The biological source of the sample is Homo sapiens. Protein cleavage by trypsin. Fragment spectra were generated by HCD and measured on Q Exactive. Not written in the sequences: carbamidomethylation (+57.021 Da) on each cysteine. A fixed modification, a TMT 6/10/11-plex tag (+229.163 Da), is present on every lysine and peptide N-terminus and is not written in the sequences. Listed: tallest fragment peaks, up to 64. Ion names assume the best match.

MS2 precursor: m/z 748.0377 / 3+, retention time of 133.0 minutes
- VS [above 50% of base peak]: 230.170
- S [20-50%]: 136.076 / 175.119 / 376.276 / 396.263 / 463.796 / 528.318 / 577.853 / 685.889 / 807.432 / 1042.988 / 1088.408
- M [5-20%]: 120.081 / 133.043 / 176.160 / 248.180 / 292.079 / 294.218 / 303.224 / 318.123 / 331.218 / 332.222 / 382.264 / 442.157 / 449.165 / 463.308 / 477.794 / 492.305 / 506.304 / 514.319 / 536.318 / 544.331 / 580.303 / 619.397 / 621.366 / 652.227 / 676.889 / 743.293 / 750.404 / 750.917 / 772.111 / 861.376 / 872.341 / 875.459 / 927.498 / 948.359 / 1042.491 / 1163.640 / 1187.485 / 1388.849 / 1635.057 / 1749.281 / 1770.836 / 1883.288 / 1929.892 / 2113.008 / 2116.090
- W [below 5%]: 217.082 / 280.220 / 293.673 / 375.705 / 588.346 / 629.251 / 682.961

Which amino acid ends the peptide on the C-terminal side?
The residue is arginine (R).

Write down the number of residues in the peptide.
14 residues long.

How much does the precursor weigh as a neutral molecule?
2241.091 Da. Working: subtract the proton mass 1.00728 from the m/z, then multiply by 3.

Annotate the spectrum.
175.119 → y1
629.251 → y4
743.293 → y5
872.341 → y6
1088.408 → y8
1187.485 → y9
294.218 → b1(2+)
396.263 → b3(2+)
477.794 → b4(2+)
528.318 → b5(2+)
577.853 → b6(2+)
621.366 → b7(2+)
685.889 → b8(2+)
750.404 → b9(2+)
807.432 → b10(2+)
318.123 → y2-NH3
449.165 → y3-NH3
676.889 → b8-H2O(2+)
217.082 → int. SE
292.079 → int. MC
120.081 → immonium F
133.043 → immonium C(cam)
136.076 → immonium Y
230.170 → whole tag

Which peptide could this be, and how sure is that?
KFGYTVSEENYMCR [very strong]

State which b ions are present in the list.
b1, b3, b4, b5, b6, b7, b8, b9 and b10.